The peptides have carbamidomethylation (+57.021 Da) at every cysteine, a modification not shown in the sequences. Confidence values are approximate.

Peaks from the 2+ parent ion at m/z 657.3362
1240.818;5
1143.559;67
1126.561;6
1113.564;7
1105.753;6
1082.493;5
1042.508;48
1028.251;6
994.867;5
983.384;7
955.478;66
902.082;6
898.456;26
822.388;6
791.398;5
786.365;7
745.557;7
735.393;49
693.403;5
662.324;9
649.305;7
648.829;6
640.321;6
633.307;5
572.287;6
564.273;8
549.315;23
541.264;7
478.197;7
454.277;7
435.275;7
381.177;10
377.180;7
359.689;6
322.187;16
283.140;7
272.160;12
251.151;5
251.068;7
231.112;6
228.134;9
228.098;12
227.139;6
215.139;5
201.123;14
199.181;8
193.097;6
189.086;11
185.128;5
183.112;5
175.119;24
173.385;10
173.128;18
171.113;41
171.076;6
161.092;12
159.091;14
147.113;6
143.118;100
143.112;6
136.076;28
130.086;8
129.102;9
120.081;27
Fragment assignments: {"F immonium": 120.081, "Y immonium": 136.076, "a2": 143.118, "W immonium": 159.091, "int. TS-CO": 161.092, "int. TS-H2O": 171.076, "b2": 171.113, "int. VT-CO": 173.128, "y1": 175.119, "int. VT-H2O": 183.112, "int. TS": 189.086, "int. VT": 201.123, "int. NL": 228.134, "b3": 272.160, "y2": 322.187, "y5-NH3(2+)": 359.689, "y3": 435.275, "y4": 549.315, "y9(2+)": 572.287, "y5": 735.393, "y6": 898.456, "y7": 955.478, "y8": 1042.508, "y9": 1143.559}
Match: AVTSGYWNLFR
Conf.: almost certain
Could also be: nothing close
Formula: C62H88N16O16
Calculated mass: 1312.6564 Da
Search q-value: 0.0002
Precursor neutral mass: 1312.658 Da

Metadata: The sample: organism: human gut microbiota; material: fecal microbes (stool). Proteolysis: trypsin. Acquisition: HCD on Orbitrap Fusion.